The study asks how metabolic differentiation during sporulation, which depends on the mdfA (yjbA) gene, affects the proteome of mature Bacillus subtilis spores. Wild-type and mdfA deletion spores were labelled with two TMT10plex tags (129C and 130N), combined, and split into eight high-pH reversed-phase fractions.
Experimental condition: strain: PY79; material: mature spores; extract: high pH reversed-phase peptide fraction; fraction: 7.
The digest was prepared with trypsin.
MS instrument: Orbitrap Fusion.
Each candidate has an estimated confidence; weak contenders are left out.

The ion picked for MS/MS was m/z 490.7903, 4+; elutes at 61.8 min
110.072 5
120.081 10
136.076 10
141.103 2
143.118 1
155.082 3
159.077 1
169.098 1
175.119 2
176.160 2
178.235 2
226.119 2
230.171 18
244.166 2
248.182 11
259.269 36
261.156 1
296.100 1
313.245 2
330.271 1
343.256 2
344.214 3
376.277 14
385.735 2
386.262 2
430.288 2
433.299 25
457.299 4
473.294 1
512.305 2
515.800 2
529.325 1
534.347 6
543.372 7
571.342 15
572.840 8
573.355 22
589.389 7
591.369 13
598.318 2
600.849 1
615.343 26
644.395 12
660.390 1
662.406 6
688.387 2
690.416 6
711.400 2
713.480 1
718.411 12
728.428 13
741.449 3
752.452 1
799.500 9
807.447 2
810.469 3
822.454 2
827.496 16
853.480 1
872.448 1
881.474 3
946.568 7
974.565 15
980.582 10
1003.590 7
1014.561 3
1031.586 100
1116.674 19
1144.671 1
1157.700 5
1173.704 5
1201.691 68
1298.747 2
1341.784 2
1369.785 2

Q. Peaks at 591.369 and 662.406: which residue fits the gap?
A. That is a gap of 71.037, so it matches alanine (A) (residue mass 71.037).

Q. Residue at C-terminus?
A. K, that is, lysine.

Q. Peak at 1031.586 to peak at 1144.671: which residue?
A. The observed gap, 113.085, agrees with the residue mass of leucine or isoleucine (L/I), 113.084.

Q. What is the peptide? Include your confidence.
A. [+229.1629]-RNDLVFGIGPAGTGK[+229.1629] (confidence 99%)

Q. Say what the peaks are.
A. 120.081 [immonium F], 141.103 [int PA-CO], 155.082 [int GP], 159.077 [int GT], 169.098 [int PA], 226.119 [int GPA], 230.171 [cleaved tag], 376.277 [y1], 433.299 [y2], 534.347 [y3], 572.840 [b8(2+)], 573.355 [y4-H2O], 591.369 [y4], 598.318 [b3-NH3], 615.343 [b3], 644.395 [y5-H2O], 662.406 [y5], 711.400 [b4-NH3], 728.428 [b4], 741.449 [y6-H2O], 799.500 [a5], 810.469 [b5-NH3], 827.496 [b5], 946.568 [a6], 974.565 [b6], 980.582 [precursor(2+)], 1003.590 [a7], 1014.561 [b7-NH3], 1031.586 [b7], 1116.674 [a8], 1144.671 [b8], 1173.704 [a9], 1201.691 [b9], 1298.747 [b10], 1341.784 [a11], 1369.785 [b11]

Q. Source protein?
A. PhoH-like protein (phoH, P46343), residues 129 to 143.

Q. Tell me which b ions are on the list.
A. b3, b4, b5, b6, b7, b8, b9, b10 and b11.

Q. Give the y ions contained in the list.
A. y1, y2, y3, y4 and y5.

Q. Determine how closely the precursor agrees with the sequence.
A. The calculated value is m/z 490.7900, and the resulting error is +0.7 ppm.